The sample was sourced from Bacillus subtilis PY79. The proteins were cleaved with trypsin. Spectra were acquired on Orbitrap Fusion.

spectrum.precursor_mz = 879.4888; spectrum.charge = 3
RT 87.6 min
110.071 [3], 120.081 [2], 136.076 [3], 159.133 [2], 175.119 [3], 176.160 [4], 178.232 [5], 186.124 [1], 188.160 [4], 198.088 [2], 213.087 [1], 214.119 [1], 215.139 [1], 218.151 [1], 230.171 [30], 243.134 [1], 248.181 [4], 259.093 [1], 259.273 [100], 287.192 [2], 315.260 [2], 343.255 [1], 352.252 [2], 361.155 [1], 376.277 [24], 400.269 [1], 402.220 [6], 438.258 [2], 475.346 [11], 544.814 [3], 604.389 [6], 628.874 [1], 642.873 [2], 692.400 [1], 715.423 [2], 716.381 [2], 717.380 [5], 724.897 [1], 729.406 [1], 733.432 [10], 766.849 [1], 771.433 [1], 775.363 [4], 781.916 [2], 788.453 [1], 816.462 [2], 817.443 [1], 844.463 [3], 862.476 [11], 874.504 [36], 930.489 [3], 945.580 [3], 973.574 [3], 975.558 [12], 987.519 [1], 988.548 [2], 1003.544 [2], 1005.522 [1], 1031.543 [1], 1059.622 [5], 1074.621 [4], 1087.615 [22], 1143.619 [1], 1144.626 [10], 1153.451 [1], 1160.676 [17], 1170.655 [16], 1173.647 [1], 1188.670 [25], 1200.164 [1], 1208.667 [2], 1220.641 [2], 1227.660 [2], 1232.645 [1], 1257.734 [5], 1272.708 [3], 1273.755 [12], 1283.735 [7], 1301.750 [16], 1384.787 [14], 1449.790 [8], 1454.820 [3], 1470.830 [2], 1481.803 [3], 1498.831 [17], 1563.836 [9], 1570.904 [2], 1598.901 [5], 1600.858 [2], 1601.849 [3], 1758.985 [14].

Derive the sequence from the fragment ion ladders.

Charge 3+ and m/z 879.4888 put the neutral mass of the precursor at 2635.445 Da.

Reading from the C-terminal end, the y series starts at water plus a proton (19.018):
y1 376.277: +357.259 = K(+229.16)
y2 475.346: +99.069 = V
y3 604.389: +129.043 = E
y4 733.432: +129.043 = E
y5 862.476: +129.044 = E
y6 975.558: +113.082 = L/I
y7 1074.621: +99.063 = V
From the final y ion to the full peptide (MH+): 1561.83 = an unassigned stretch

The b-ion series, read from the N-terminus, with a start of 1.007 (one proton):
b1 287.192: +286.185 = G with the terminal +229.16
b2 402.220: +115.028 = D
b4 874.504: +472.284 = a gap that could be D + K(+229.16)
b5 973.574: +99.070 = V
b6 1087.615: +114.041 = N
b7 1188.670: +101.055 = T
b8 1301.750: +113.080 = L/I

Joining the ladders at b 1301.750 and y 1074.621: 261.09 = a gap that could be C(+57.02) + T, or M(+15.99) + N

Combined: [+229.1629]-GD{472.284}VNTL{261.09}VLEEEVK[+229.1629]. These steps give only the mass of each gap. L stands for leucine or isoleucine, which have the same mass.

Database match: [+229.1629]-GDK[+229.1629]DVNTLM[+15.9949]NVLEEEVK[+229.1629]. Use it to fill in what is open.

K[+229.1629]D accounts for the 472.284 gap (calc. 472.285).
M[+15.9949]N accounts for the 261.09 gap (calc. 261.078).
Whole peptide: calculated 2635.435 Da, measured 2635.445.

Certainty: 99%
What each peak is:
- whole tag, 230.171
- b1, 287.192
- internal-M[+15.9949]NV, 361.155
- y1, 376.277
- b2, 402.220
- y2, 475.346
- y3, 604.389
- y4-H2O, 715.423
- b9-NH3^2, 716.381
- b9^2, 724.897
- y4, 733.432
- b10^2, 781.916
- y5-H2O, 844.463
- y5, 862.476
- b4, 874.504
- y14-H2O^2, 930.489
- a5, 945.580
- b5, 973.574
- y6, 975.558
- a6, 1059.622
- y7, 1074.621
- b6, 1087.615
- a7, 1160.676
- b7-H2O, 1170.655
- b7, 1188.670
- a8, 1273.755
- b8-H2O, 1283.735
- b8, 1301.750
- y10-CH4SO, 1384.787
- b10-CH4SO, 1498.831